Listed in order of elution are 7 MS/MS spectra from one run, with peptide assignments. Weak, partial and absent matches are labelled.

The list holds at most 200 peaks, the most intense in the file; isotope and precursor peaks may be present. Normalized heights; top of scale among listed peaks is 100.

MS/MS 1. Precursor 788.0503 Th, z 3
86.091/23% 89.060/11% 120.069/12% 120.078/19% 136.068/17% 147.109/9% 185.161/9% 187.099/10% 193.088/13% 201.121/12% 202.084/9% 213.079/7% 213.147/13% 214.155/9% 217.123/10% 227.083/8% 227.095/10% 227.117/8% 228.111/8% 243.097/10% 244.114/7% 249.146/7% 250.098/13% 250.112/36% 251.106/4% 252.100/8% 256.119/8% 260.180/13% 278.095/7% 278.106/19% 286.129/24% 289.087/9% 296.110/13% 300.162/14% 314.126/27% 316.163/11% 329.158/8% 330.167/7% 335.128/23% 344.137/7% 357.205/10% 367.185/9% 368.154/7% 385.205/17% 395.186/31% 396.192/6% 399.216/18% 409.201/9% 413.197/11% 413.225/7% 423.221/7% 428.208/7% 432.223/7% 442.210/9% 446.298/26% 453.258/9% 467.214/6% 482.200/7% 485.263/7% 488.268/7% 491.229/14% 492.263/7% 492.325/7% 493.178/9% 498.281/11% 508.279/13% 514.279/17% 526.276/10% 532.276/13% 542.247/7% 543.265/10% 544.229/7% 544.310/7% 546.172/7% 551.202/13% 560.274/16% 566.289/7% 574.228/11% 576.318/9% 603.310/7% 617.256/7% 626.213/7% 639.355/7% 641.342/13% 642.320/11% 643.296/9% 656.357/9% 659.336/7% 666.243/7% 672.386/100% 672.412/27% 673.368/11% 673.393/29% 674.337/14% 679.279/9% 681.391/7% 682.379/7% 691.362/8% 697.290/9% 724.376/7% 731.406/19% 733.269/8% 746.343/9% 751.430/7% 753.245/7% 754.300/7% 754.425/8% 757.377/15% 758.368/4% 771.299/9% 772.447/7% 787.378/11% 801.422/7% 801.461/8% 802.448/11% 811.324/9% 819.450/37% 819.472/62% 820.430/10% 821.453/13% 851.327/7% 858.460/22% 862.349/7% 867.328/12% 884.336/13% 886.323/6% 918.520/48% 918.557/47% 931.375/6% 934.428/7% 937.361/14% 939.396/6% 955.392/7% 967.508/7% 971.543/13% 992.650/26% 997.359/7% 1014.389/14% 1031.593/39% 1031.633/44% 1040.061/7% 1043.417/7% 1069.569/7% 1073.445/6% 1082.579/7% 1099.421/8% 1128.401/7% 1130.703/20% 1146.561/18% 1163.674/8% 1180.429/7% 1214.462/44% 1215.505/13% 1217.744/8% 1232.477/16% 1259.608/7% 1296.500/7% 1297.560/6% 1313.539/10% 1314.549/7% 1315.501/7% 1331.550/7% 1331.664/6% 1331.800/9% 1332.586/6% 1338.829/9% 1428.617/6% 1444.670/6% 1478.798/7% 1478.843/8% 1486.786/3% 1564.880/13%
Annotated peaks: 446.298 is y4+, 672.386 is y6+, 819.450 is y7+, 918.520 is y8+, 1031.633 is y9+, 1130.703 is y10+, 1478.843 is y13+, 482.200 is b4+, 884.336 is b7+, 1232.477 is b10+, 1331.550 is b11+, 801.461 is y7-H2O+, 802.448 is y7-NH3+, 731.406 is y13-NH3++, 1014.389 is b8-NH3+, 1128.401 is b9-NH3+, 1214.462 is b10-H2O+, 1313.539 is b11-H2O+, 120.078 is Imm-F, 673.393 is y6+ M+1, 1314.549 is b11-H2O+ M+1
Match: NYGFC[Carbamidomethyl]QNFNSVLVFPESVLK - probable
Elemental formula: C109H160N26O31S
Bond coverage: 8 of 19

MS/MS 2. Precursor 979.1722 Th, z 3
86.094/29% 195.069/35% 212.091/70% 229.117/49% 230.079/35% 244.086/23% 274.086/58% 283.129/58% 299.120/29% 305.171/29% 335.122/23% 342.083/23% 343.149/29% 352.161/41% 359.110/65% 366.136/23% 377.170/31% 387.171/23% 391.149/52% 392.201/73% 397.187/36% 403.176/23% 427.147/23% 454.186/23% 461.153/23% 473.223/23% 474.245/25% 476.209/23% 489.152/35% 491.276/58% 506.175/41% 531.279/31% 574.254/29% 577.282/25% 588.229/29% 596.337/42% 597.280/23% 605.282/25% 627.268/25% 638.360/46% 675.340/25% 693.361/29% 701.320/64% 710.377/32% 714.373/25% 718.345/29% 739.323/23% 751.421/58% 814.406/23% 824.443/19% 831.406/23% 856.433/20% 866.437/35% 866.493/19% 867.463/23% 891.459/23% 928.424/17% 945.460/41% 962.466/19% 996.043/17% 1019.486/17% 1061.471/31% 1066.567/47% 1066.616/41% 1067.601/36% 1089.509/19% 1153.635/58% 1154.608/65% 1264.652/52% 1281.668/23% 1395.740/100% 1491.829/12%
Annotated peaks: 491.276 is y5+, 638.360 is y6+, 751.421 is y7+, 1066.567 is y10+, 1281.668 is y12+, 996.043 is y19++, 718.345 is b6+, 831.406 is b7+, 945.460 is b8+, 474.245 is y5-NH3+, 1264.652 is y12-NH3+, 588.229 is b5-NH3+, 701.320 is b6-NH3+, 814.406 is b7-NH3+, 928.424 is b8-NH3+, 596.337 is int PNASLL, 86.094 is Imm-L/I
Match: VDNEFIINPNASLLNQSSLDLFVSGTK - probable
Elemental formula: C130H207N33O44
Bond coverage: 8 of 26

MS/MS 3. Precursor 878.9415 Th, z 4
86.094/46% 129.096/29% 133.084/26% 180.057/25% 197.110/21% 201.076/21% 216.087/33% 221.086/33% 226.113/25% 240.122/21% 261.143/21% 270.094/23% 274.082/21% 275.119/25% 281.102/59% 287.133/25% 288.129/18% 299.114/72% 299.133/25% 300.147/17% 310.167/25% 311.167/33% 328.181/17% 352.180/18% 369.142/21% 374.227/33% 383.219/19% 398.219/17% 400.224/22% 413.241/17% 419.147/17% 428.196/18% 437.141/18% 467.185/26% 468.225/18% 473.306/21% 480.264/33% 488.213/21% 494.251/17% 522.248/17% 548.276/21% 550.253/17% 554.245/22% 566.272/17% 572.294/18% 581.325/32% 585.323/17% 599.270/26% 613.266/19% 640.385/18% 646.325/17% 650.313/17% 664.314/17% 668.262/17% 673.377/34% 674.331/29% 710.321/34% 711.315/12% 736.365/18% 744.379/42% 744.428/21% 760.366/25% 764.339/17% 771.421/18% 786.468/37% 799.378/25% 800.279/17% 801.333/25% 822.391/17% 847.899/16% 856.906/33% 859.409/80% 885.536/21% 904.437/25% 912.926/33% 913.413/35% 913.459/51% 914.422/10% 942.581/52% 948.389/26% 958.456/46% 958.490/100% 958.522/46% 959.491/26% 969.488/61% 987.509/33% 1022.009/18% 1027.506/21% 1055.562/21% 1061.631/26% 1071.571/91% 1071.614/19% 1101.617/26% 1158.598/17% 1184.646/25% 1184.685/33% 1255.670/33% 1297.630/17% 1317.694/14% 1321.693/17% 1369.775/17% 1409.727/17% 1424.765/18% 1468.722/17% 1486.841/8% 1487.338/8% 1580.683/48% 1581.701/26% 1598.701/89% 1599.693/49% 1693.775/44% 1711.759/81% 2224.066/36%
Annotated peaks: 1061.631 is y8+, 398.219 is y9+++, 1321.693 is y10+, 1022.009 is y17++, 1158.598 is y20++, 958.490 is y25+++, 640.385 is b6+, 771.421 is b7+, 987.509 is b9+, 494.251 is b9++, 969.488 is b9-H2O+, 86.094 is Imm-L/I
Match: KQGVLNMDTPLTTAETASVFSEMLFFEHLKK - uncertain

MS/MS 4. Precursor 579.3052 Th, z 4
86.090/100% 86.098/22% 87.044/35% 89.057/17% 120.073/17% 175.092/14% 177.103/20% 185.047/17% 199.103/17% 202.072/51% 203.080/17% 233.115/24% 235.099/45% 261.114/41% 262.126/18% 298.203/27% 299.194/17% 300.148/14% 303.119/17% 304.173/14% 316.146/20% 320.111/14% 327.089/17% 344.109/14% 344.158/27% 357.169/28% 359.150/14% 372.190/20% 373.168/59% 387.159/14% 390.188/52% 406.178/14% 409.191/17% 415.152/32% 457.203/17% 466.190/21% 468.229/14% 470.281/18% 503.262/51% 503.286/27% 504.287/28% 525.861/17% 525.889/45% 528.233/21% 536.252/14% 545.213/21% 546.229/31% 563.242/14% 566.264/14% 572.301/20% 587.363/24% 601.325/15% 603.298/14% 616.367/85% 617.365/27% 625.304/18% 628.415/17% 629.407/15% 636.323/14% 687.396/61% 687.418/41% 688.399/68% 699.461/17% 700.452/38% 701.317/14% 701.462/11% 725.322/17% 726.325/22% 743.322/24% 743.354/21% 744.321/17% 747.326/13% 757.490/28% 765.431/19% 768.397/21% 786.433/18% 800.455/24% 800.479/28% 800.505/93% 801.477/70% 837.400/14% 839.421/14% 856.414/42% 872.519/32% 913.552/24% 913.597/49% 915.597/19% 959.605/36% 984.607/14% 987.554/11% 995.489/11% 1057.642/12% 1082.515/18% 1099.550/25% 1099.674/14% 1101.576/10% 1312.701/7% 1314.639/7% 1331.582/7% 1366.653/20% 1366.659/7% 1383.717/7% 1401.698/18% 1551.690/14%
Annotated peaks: 503.286 is y4+, 616.367 is y5+, 687.396 is y6+, 800.479 is y7+, 913.552 is y8+, 984.607 is y9+, 563.242 is b5+, 1101.576 is b10+, 372.190 is y3-H2O+, 373.168 is y3-NH3+, 546.229 is b5-NH3+, 743.322 is b7-H2O+, 856.414 is b8-H2O+, 86.098 is Imm-L/I, 617.365 is y5+ M+1, 744.321 is b7-H2O+ M+1
Match: SNTPYPTLLNDNALLALLQDK - probable
Elemental formula: C103H168N26O34
Bond coverage: 8 of 20

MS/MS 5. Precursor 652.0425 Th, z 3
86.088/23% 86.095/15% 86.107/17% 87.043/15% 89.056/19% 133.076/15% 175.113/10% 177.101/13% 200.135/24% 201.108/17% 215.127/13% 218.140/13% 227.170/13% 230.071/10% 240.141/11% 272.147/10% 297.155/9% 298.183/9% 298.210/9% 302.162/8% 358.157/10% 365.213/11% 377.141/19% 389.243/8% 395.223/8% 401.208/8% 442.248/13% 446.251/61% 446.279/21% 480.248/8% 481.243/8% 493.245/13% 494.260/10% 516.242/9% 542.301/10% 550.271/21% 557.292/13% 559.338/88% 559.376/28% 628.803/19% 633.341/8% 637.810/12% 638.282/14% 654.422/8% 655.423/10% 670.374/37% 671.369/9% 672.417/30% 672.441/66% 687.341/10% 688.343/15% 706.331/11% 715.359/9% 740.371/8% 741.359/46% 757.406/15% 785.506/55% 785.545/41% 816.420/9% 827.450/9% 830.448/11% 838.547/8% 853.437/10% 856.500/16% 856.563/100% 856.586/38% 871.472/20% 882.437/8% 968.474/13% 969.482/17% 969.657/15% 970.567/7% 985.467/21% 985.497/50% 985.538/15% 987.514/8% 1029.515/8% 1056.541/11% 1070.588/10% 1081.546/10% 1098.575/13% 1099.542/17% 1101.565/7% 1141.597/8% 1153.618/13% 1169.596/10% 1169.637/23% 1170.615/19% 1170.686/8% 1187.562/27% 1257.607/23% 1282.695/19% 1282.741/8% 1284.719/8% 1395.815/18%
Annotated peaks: 389.243 is y3+, 446.279 is y4+, 672.441 is y6+, 856.563 is y8+, 969.657 is y9+, 200.135 is b2+, 557.292 is b5+, 670.374 is b6+, 757.406 is b7+, 985.497 is b9+, 493.245 is b9++, 1098.575 is b10+, 1169.596 is b11+, 1282.695 is b12+, 215.127 is y4-NH3++, 654.422 is y6-H2O+, 655.423 is y6-NH3+, 838.547 is y8-H2O+, 740.371 is b7-NH3+, 853.437 is b8-H2O+, 968.474 is b9-NH3+, 1081.546 is b10-NH3+, 633.341 is b12-NH3++, 298.210 is int IAI, 358.157 is int LED, 86.095 is Imm-L/I
Match: AKLEDLSNNIAILIGTLR - secure
Elemental formula: C86H152N24O27
Bond coverage: 10 of 17

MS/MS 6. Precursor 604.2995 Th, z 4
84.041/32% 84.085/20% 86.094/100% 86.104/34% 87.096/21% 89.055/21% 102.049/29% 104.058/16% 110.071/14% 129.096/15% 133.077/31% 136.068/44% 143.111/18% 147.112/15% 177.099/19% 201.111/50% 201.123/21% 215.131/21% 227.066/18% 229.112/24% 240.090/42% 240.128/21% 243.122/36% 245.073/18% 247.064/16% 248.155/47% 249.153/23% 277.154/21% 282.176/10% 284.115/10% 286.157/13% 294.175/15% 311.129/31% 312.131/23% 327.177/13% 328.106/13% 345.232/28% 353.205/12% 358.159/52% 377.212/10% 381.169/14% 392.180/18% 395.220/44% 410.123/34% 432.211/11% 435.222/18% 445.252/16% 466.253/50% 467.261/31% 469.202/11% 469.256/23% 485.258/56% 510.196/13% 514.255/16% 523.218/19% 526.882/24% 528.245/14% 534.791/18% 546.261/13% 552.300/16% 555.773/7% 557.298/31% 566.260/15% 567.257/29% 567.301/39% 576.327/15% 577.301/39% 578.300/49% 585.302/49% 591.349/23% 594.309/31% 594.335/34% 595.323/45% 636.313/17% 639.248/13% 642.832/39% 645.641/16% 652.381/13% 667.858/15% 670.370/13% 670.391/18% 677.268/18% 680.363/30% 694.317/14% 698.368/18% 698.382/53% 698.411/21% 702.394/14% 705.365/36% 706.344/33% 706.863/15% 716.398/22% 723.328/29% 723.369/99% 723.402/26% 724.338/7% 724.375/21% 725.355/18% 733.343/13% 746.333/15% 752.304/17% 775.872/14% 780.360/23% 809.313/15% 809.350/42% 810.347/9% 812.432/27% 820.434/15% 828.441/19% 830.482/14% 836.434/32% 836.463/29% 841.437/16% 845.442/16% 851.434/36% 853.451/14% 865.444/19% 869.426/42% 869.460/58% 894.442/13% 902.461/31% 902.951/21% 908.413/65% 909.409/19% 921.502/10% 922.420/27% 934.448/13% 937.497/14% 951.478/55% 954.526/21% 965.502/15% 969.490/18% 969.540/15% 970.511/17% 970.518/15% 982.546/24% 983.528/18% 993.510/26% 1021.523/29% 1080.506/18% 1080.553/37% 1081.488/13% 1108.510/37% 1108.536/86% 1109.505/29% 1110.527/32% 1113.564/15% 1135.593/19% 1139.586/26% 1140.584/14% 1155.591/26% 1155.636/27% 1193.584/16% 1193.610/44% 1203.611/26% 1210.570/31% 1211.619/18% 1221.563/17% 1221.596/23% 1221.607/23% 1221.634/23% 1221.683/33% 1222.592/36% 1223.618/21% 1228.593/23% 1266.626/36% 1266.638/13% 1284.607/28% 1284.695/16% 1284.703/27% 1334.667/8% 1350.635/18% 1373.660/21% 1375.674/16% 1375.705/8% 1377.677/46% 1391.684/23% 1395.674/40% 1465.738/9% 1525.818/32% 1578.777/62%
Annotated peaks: 147.112 is y1+, 594.335 is y5+, 723.369 is y6+, 836.463 is y7+, 951.478 is y8+, 1080.506 is y9+, 1193.610 is y10+, 201.123 is b2+, 865.444 is b8+, 993.510 is b9+, 1108.536 is b10+, 1221.607 is b11+, 667.858 is b12++, 1578.777 is b14+, 576.327 is y5-H2O+, 577.301 is y5-NH3+, 705.365 is y6-H2O+, 706.344 is y6-NH3+, 934.448 is y8-NH3+, 546.261 is b10-NH3++, 1203.611 is b11-H2O+, 510.196 is int HEQD, 86.094 is Imm-L/I, 110.071 is Imm-H, 87.096 is Imm-L/I M+1, 724.375 is y6+ M+1
Match: LSVGIEHEQDLLEDLEQAFTK - probable
Elemental formula: C106H168N26O38
Bond coverage: 11 of 20

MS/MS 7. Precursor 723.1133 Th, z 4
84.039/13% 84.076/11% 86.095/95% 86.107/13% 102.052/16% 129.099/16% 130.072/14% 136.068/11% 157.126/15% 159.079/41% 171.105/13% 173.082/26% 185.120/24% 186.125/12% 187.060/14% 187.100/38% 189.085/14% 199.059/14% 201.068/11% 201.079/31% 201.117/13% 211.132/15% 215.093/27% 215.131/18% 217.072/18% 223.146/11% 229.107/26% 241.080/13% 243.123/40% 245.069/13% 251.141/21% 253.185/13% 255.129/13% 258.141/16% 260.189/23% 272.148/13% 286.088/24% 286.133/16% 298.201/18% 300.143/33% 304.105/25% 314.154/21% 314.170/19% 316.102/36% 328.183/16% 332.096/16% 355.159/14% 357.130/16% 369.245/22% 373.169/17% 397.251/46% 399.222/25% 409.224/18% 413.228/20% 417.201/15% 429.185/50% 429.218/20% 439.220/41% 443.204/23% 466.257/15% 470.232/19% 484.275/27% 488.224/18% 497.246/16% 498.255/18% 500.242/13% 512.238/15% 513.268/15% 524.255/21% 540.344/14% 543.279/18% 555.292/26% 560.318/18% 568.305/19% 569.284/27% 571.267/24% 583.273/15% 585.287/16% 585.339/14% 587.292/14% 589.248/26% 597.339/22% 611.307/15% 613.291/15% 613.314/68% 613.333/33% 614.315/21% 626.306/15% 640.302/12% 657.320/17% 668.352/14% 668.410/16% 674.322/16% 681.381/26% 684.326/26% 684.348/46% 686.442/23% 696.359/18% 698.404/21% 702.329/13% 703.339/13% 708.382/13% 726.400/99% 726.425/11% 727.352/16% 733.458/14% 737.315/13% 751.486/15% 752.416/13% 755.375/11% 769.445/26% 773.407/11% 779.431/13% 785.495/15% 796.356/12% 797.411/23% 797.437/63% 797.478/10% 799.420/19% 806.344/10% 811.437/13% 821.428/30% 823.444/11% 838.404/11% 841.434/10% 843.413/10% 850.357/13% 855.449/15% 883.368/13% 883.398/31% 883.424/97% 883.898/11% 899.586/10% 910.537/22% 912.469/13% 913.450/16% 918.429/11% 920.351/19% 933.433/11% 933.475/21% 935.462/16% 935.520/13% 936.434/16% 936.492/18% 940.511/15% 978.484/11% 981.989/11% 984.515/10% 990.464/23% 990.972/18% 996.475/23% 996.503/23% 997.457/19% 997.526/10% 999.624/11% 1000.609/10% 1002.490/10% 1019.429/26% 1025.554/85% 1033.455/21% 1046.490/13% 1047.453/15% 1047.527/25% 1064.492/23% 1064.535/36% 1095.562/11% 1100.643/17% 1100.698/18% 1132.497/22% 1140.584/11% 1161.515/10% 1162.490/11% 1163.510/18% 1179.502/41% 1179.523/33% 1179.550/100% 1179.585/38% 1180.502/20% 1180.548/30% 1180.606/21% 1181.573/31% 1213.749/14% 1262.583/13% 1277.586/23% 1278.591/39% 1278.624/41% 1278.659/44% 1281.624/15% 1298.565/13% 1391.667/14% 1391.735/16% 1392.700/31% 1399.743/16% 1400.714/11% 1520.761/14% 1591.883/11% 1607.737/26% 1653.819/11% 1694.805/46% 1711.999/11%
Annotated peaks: 397.251 is y3+, 560.318 is y4+, 821.428 is y6+, 935.462 is y7+, 1064.535 is y8+, 1179.550 is y9+, 1278.624 is y10+, 1391.667 is y11+, 696.359 is y11++, 1520.761 is y12+, 1607.737 is y13+, 1694.805 is y14+, 883.424 is y15++, 990.464 is y17++, 613.314 is b6+, 726.400 is b7+, 797.437 is b8+, 910.537 is b9+, 1025.554 is b10+, 272.148 is y4-NH3++, 918.429 is y7-NH3+, 1046.490 is y8-H2O+, 524.255 is y8-NH3++, 1161.515 is y9-H2O+, 708.382 is b7-H2O+, 779.431 is b8-H2O+, 698.404 is a7+, 769.445 is a8+, 314.170 is int EIA, 373.169 is int DVAS, 399.222 is int ALDV, 86.095 is Imm-L/I, 614.315 is b6+ M+1, 990.972 is y17++ M+1, 1180.548 is y9+ M+1
Match: LGEEIALALDVASSELVDENFNYHLK - secure
Elemental formula: C129H201N31O44
Bond coverage: 17 of 25

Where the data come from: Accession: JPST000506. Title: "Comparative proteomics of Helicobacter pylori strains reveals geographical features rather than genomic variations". The sample: organism: Helicobacter pylori. Enzyme used for proteolysis: trypsin.